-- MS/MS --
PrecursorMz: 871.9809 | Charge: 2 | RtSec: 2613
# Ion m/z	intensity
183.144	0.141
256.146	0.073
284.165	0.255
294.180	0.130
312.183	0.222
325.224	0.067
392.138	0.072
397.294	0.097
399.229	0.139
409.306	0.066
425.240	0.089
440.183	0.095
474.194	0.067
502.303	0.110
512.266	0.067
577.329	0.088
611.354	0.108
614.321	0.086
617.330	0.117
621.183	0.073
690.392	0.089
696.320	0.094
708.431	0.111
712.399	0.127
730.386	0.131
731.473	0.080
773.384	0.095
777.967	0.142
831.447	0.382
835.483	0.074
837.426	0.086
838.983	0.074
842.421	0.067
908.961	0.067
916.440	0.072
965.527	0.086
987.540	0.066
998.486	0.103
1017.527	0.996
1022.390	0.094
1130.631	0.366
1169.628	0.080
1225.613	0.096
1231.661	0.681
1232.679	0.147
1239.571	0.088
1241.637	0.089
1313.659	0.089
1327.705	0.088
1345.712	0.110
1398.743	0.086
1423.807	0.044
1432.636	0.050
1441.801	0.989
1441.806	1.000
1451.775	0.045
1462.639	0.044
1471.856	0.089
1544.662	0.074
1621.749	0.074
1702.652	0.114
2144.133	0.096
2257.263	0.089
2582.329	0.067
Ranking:
#1 STIPLTLWTLDDLVR: 99%
Mods: none
Share of listed intensity explained: 51%
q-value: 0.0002
Observed mass: 1741.947 Da
Marked peaks:
- b3-H2O, 284.17
- b4, 399.23
- y4, 502.30
- int PLTLW, 611.35
- y5, 617.33
- b7-H2O, 708.43
- y6-H2O, 712.40
- y6, 730.39
- y13++, 777.97
- y7, 831.45
- y8, 1017.53
- y9, 1130.63
- y10, 1231.66
- y10 isotope, 1232.68
- b11, 1241.64
- y11-NH3, 1327.71
- y12-H2O, 1423.81
- y12, 1441.81
- b13-H2O, 1451.78

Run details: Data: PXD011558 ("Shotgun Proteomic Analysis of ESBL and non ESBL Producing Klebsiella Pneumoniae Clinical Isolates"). This sample is of Klebsiella pneumoniae subsp. pneumoniae KP5-1 origin. The enzyme used for digestion was trypsin. Analysis was carried out on TripleTOF 5600.